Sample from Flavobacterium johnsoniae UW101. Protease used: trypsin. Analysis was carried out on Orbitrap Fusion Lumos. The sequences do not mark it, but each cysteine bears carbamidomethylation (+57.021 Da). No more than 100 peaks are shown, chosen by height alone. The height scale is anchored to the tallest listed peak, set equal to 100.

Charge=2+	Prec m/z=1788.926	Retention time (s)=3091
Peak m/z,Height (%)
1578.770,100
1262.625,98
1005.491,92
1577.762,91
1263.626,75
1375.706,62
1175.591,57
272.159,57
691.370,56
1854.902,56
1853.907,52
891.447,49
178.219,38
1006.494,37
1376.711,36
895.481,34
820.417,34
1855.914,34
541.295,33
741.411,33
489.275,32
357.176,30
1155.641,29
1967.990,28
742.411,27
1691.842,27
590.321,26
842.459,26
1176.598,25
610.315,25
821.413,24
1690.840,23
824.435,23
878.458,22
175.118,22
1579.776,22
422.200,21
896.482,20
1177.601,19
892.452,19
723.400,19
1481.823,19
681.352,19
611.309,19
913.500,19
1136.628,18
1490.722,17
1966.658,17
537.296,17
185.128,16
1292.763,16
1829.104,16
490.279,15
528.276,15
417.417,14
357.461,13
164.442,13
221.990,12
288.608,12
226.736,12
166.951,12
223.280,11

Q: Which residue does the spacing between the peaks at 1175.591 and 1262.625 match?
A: For a gap of 87.034, the match is serine (S), with residue mass 87.032.

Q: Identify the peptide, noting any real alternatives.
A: SIAIENLTAQLAGTNIIYISDISGLNAETTSNLR
Certainty: 99%

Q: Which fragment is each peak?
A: y1+ 175.118, internal-IA 185.128, b3+ 272.159, internal-IEN 357.176, y4+ 489.275, y4+ 13C 490.279, y5+ 590.321, b6-H2O+ 610.315, b6-NH3+ 611.309, y6+ 691.370, b7-H2O+ 723.400, b7+ 741.411, b7+ 13C 742.411, y7+ 820.417, y7+ 13C 821.413, b8-H2O+ 824.435, b8+ 842.459, y8+ 891.447, y8+ 13C 892.452, b9-H2O+ 895.481, b9-H2O+ 13C 896.482, b9+ 913.500, y9+ 1005.491, y9+ 13C 1006.494, b11-H2O+ 1136.628, y11+ 1175.591, y11+ 13C 1176.598, y11+ 13C2 1177.601, y12+ 1262.625, y12+ 13C 1263.626, y13+ 1375.706, y13+ 13C 1376.711, y14+ 1490.722, y15+ 1577.762, y15+ 13C 1578.770, y15+ 13C2 1579.776, y16+ 1690.840, y16+ 13C 1691.842, y17+ 1853.907, y17+ 13C 1854.902, y17+ 13C2 1855.914

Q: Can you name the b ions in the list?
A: b3, b7, b8 and b9.

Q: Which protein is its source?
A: Large ribosomal subunit protein uL10 (rplJ, A5FIJ1), residues 7 to 40.

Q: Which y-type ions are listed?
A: y1, y4, y5, y6, y7, y8, y9, y11, y12, y13, y14, y15, y16 and y17.